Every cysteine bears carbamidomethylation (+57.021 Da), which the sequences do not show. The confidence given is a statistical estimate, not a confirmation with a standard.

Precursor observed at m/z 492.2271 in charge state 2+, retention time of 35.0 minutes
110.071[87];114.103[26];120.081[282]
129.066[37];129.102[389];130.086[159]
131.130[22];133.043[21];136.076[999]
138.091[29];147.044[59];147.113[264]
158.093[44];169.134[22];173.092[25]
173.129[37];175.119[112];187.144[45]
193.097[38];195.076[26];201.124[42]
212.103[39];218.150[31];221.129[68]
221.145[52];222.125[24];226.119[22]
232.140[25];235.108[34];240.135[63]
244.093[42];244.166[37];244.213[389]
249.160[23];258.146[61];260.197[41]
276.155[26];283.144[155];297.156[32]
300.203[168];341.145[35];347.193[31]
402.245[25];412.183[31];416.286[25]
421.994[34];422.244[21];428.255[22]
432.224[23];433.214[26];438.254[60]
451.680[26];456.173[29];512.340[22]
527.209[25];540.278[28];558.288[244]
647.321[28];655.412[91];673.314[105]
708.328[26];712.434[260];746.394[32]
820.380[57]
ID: YFDPNEAK
Chance of being right: 99%
Mods: none
Calculated mass: 982.4396 Da
Error: +0.0 ppm
Intensity explained: 55%
Bonds covered: 6 of 7
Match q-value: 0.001
Species: Entamoeba histolytica
Precursor neutral mass: 982.440 Da
Annotation: y1 (147.11); y2 (218.15); y3 (347.19); y5 (558.29); y6 (673.31); y7 (820.38); y1-H2O (129.10); y1-NH3 (130.09); y2-NH3 (201.12); y5-H2O (540.28); a2 (283.14); internal PN (212.10); internal NE (244.09); internal PNE (341.15); internal PNEA (412.18); internal DPNE (456.17); imm. F (120.08); imm. Y (136.08)

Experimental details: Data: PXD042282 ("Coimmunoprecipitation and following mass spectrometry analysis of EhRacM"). The sample analysed here came from Entamoeba histolytica HM-1:IMSS. Conditions of this sample: strain: HM-1:IMSS; material: trophozoites; genotype: HA-EhRacM overexpression; treatment: DSP crosslinking; medium: BIS medium; extract: anti-HA co-immunoprecipitation eluate. Protease: trypsin. Spectrometer: Orbitrap Fusion Lumos.